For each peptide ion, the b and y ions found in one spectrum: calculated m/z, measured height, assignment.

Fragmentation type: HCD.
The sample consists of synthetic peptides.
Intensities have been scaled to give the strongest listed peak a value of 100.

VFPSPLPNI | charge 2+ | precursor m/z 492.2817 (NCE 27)
132.102	48	y1
246.145	15	y2
247.144	42	b2
343.198	100	y3
344.197	17	b3
553.334	24	y5
641.366	28	b6
737.419	49	y7
738.419	15	b7
852.461	34	b8

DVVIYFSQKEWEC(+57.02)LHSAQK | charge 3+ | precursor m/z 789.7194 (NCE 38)
147.113	17	y1
215.103	100	b2
275.171	5	y2
314.171	46	b3
346.208	9	y3
427.255	4	b4
433.241	25	y4
570.299	23	y5
683.383	6	y6
708.340	6	y11 2+
843.414	14	y7
889.420	4	y14 2+
972.457	9	y8
1027.494	3	y16 2+
1158.536	15	y9
1287.579	12	y10
1415.674	5	y11
1543.732	3	y12

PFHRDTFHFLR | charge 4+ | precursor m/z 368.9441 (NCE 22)
175.119	4	y1
218.139	7	y3 2+
245.128	2	b2
269.648	1	b4 2+
286.669	7	y4 2+
288.203	11	y2
327.161	2	b5 2+
346.835	11	b8 3+
364.530	3	y8 3+
377.685	2	b6 2+
382.187	1	b3
395.858	1	b9 3+
410.216	46	y9 3+
410.727	5	y6 2+
435.271	27	y3
451.219	8	b7 2+
459.239	100	y10 3+
468.240	2	y7 2+
519.749	6	b8 2+
546.291	2	y8 2+
572.330	4	y4
614.820	2	y9 2+
901.432	1	b7

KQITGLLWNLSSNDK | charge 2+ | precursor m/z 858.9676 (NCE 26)
147.113	26	y1
257.161	24	b2
262.140	19	y2
370.245	57	b3
376.183	17	y3
463.215	34	y4
471.293	27	b4
528.314	9	b5
550.247	60	y5
641.398	60	b6
663.331	28	y6
754.482	65	b7
777.374	64	y7
785.915	28	b14 2+
794.920	30	y14 2+
940.561	35	b8
963.453	100	y8
1054.604	9	b9
1076.537	85	y9
1167.688	24	b10
1189.621	30	y10
1246.643	59	y11
1254.720	21	b11
1347.690	93	y12
1460.774	68	y13
1570.822	5	b14
1588.833	18	y14

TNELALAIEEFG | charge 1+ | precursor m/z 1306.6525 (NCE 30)
216.098	27	b2
223.108	9	y2
345.140	65	b3
458.225	53	b4
529.262	100	b5
642.346	67	b6
713.383	90	b7
826.467	20	b8
955.509	9	b9

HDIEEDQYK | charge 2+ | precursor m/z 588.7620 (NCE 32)
253.093	100	b2
310.176	32	y2
366.177	18	b3
438.235	17	y3
495.220	17	b4
553.262	21	y4
624.262	14	b5
682.304	17	y5
739.289	27	b6
811.347	31	y6
867.348	40	b7
924.431	60	y7
1030.411	12	b8
1039.458	65	y8